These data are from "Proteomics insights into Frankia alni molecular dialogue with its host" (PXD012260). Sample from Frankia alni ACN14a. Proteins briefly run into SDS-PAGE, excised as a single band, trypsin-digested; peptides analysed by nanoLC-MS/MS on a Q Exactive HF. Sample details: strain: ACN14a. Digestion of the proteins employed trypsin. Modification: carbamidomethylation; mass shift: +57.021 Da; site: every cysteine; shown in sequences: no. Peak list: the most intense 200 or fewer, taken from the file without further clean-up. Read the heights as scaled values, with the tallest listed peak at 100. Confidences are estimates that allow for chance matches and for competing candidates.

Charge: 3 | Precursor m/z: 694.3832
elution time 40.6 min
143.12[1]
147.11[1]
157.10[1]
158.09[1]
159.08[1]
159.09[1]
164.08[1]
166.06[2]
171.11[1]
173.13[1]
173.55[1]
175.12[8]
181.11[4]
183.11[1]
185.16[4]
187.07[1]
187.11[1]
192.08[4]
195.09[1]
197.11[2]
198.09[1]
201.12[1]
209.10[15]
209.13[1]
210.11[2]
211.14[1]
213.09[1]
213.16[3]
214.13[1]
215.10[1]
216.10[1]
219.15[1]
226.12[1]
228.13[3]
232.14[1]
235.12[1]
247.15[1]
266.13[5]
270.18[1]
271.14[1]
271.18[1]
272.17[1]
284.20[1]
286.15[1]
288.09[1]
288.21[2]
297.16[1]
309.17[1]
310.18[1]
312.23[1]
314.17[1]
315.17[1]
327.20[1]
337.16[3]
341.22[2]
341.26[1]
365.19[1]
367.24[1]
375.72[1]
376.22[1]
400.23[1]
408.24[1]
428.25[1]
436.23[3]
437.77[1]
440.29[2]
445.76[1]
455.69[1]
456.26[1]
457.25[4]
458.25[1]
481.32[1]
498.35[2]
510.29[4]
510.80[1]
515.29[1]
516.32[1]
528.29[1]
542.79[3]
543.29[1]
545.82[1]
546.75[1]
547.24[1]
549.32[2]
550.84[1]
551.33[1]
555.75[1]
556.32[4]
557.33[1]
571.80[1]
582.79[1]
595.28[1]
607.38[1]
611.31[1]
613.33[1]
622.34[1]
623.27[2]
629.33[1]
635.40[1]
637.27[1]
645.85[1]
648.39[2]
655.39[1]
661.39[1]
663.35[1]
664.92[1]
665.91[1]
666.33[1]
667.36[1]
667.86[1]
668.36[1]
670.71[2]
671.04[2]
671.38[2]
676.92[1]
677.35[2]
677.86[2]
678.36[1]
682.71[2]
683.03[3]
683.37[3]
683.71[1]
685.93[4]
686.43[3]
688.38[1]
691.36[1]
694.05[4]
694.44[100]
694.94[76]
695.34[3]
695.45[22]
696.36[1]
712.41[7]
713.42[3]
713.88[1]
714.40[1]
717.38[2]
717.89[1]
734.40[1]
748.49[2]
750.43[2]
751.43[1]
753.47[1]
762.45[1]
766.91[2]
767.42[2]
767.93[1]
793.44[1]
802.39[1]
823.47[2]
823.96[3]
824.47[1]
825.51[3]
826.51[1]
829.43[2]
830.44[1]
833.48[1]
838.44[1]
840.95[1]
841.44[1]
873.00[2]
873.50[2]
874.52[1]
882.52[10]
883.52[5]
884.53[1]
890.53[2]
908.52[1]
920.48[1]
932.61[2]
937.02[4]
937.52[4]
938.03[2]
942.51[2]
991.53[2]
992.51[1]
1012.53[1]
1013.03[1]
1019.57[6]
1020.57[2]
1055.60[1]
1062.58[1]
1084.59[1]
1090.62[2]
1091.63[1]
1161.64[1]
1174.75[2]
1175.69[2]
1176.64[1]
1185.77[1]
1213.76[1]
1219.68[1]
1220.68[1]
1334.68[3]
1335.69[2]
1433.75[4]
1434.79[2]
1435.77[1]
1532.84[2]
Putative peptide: AHGAVLVVDEAHGLGVVGPAGR (prob. 99%)
Formula: C91H149N29O27; Monoisotopic mass: 2080.1178 Da; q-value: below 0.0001; Precursor neutral mass: 2080.128 Da; Stretches of unproven order: A1-H2, D9-E10, P19-A20
Fragment assignments: 209.10 = b2, 882.52 = y10, 175.12 = y1, 712.41 = y8, 1019.57 = y11, 883.52 = y10 13C, 266.13 = b3, 457.25 = y5, 556.32 = y6, 181.11 = a2, 937.02 = y20²⁺, 510.29 = y11²⁺, 185.16 = internal VL-CO, 937.52 = y20²⁺ 13C, 1433.75 = y15, 337.16 = b4, 228.13 = internal GAV, 713.42 = y8 13C, 825.51 = y9, 1334.68 = y14, 436.23 = b5, 213.16 = internal VL, 1335.69 = y14 13C, 1090.62 = y12, 766.91 = y16²⁺, 341.22 = internal GAVL, 717.38 = y15²⁺, 991.53 = b10, 1020.57 = y11 13C, 823.47 = y17²⁺, 549.32 = b6, 873.50 = y18²⁺ 13C, 873.00 = y18²⁺, 648.39 = b7, 210.11 = b2 13C, 1532.84 = y16, 655.39 = y7, 717.89 = y15²⁺ 13C, 510.80 = y11²⁺ 13C, 400.23 = y4, 667.86 = y14²⁺, 214.13 = y2-H2O, 1091.63 = y12 13C, 195.09 = internal HG, 884.53 = y10 13C2, 408.24 = a5, 826.51 = y9 13C, 545.82 = y12²⁺, 713.88 = b15²⁺, 365.19 = internal HGAV, 557.33 = y6 13C, 270.18 = internal LGV, 668.36 = y14²⁺ 13C, 309.17 = a4, 314.17 = internal VVD, 908.52 = y19²⁺, 171.11 = internal AV, 226.12 = internal GPA, 458.25 = y5 13C, 688.38 = prec-H2O³⁺, 232.14 = y2, 158.09 = y1-NH3, 286.15 = y3-NH3, 312.23 = internal VLV, 215.10 = internal VD, 284.20 = internal AVL, 157.10 = internal GV, 187.11 = internal VD-CO, 143.12 = internal AV-CO